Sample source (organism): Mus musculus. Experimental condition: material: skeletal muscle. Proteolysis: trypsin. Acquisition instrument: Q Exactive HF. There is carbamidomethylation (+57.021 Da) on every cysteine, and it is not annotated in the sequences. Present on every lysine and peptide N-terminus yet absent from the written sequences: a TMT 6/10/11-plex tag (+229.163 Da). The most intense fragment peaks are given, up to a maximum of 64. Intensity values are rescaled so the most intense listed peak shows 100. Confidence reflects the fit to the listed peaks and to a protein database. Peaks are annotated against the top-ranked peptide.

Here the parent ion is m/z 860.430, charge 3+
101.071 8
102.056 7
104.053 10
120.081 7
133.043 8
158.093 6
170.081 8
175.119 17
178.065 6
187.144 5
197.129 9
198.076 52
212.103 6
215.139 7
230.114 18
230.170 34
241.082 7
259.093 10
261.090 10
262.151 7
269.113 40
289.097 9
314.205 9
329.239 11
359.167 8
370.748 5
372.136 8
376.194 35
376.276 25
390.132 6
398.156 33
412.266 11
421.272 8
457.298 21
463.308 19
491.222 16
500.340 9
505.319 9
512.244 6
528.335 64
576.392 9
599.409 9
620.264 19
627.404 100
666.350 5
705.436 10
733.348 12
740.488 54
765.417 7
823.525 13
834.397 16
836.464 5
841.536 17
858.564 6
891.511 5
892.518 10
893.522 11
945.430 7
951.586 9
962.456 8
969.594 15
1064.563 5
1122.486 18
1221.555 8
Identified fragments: y1 +R = 175.119, y2 +S = 262.151, y3 +N = 376.194, y4 +D = 491.222, y5 +E = 620.264, y6 +I = 733.348, y7 +T = 834.397, y8 +Q = 962.456, y9 +C = 1122.486, y10 +V = 1221.555, b1 +V = 329.239, b2 +Q = 457.298, b3 +A = 528.335, b4 +V = 627.404, b5 +I = 740.488, b6 +T = 841.536, b7 +Q = 969.594, y1-NH3 = 158.093, y3-NH3 = 359.167, y8-NH3 = 945.430, b6-H2O = 823.525, b7-H2O = 951.586, a3 = 500.340, a4 = 599.409, internal IT-CO = 187.144, internal IT-H2O = 197.129, internal TQ-H2O = 212.103, internal IT = 215.139, internal TQ = 230.114, internal EE-H2O = 241.082, internal EE = 259.093, internal ME = 261.090, internal CQ = 289.097, internal VIT = 314.205, internal MEE = 390.132, Q immonium = 101.071, E immonium = 102.056, M immonium = 104.053, C(cam) immonium = 133.043, intact tag = 230.170
Leading candidate: VQAVITQMEEVCQTIEDNSR
ID confidence: high, 99%
Other contenders: none found
Calculated monoisotopic mass: 2578.2570 Da | Cleavages seen: 17 of 19 | Source protein: Tripartite motif-containing protein 54 (Trim54, Q9ERP3) | Residues: 188-207 | Residues whose order the peaks leave open: M8-E10